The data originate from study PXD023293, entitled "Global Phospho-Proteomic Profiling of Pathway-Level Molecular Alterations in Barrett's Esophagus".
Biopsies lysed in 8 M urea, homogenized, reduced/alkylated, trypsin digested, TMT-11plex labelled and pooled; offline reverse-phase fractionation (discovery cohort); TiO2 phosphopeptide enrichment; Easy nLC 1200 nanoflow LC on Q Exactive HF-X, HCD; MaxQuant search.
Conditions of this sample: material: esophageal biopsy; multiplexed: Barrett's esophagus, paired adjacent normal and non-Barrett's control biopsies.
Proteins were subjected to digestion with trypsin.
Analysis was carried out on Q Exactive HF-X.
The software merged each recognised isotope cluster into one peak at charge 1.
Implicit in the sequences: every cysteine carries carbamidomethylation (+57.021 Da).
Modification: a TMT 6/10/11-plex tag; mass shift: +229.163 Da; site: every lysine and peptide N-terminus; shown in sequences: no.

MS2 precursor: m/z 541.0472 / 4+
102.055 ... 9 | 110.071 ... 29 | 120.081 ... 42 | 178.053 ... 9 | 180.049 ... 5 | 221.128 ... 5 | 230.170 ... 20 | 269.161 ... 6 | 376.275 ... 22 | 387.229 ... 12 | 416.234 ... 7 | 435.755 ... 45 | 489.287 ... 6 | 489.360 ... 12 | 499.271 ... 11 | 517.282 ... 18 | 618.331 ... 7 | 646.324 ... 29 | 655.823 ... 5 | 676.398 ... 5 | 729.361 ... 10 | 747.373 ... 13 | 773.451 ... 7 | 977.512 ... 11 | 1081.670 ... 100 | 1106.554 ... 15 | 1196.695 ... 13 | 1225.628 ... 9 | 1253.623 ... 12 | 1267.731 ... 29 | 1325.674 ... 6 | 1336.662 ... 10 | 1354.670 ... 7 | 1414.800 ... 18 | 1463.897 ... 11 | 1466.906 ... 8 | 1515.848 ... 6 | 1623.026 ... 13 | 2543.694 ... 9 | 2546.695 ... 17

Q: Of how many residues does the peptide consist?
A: A total of 15 residues.

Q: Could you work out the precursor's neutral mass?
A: First m/z − 1.00728, then × 4: 2160.160 Da.

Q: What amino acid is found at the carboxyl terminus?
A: K = lysine.

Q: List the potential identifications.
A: EGTETFADHREGILK [almost certain]

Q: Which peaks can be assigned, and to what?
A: 102.055 (E immonium); 110.071 (H immonium); 120.081 (F immonium); 230.170 (whole tag); 376.275 (y1+); 416.234 (b2+); 489.287 (a3+); 489.360 (y2+); 499.271 (b3-H2O+); 517.282 (b3+); 618.331 (a4+); 646.324 (b4+); 729.361 (b5-H2O+); 747.373 (b5+); 1081.670 (y7+); 1196.695 (y8+); 1267.731 (y9+); 1414.800 (y10+); 1515.848 (y11+)

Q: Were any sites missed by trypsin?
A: The peptide has 1, after R10.